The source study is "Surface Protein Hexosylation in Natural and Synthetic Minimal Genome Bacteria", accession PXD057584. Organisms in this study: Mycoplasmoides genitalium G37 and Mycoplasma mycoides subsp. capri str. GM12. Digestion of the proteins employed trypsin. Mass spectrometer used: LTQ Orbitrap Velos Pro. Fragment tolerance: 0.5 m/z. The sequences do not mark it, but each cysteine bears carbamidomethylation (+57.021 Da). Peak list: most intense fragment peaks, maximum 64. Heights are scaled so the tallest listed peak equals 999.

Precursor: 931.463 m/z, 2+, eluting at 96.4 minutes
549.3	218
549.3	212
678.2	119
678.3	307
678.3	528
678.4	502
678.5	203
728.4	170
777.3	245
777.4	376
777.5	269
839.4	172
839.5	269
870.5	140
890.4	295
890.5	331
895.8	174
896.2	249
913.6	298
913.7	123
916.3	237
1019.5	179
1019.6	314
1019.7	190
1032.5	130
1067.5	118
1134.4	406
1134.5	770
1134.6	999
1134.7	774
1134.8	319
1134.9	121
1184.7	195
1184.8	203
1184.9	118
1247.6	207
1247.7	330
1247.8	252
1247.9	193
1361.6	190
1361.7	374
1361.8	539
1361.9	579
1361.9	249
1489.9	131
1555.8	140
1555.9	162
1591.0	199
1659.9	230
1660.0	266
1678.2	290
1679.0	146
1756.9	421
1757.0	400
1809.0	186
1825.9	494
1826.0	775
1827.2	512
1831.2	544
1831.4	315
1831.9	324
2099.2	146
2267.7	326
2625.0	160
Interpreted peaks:
ion	m/z
y4+	549.3
y5+	678.3
y6+	777.4
y7+	890.5
y8+	1019.6
y9+	1134.6
y10+	1247.7
y11+	1361.9
y12+	1489.9
y13+	1591.0
y14++	839.5
b7+	728.4
b11+	1184.8
b14+	1555.9
y14-H2O+	1659.9
b10-H2O+	1067.5
Assignment: IASTQNIDELVEQ[Deamidated]ICK
Reliability: 95%
Chemical formula: C78H132N20O30S | Calculated mass: 1860.9139 Da | Matched intensity: 27% | Bond coverage: 12 of 15 | Precursor neutral mass: 1860.911 Da